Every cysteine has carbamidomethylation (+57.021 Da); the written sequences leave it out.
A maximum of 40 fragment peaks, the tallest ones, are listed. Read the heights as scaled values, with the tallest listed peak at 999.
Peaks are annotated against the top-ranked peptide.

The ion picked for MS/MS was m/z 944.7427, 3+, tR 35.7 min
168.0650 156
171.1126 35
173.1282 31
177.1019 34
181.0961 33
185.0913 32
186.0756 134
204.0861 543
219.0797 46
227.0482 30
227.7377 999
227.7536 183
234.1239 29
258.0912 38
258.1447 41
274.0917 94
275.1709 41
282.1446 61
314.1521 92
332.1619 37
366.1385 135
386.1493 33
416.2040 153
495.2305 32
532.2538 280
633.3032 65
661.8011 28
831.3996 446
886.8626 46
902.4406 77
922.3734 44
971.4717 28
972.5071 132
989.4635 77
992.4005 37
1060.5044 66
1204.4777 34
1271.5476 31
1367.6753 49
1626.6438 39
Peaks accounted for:
y2 +QK: 275.1709
y4 +PC: 532.2538
y5 +T: 633.3032
y7 +PT: 831.3996
y7(2+): 416.2040
y8 +A: 902.4406
y9 +S: 989.4635
y10 +A: 1060.5044
b2 +MS: 219.0797
b3 +L: 332.1619
b4 +Y: 495.2305
b11: 1204.4777
y2-17: 258.1447
y9-18: 971.4717
b3-18: 314.1521
internal-PCQ: 386.1493
Rank 1: MSLYSEADSGYGSYGGFASAPTTPCQK
ID confidence: 90%
Modifications: only the fixed ones; Elemental formula: C122H178N30O44S2; Theoretical neutral mass: 2831.2055 Da; Explained intensity: 34%; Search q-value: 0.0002; Measured neutral mass: 2831.206 Da; Order taken from the database: M1-S2, S5-Y11, G12-F17, P21-T22, P24-C25, Q26-K27

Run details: Proteins were subjected to digestion with trypsin. Ions fragmented via HCD.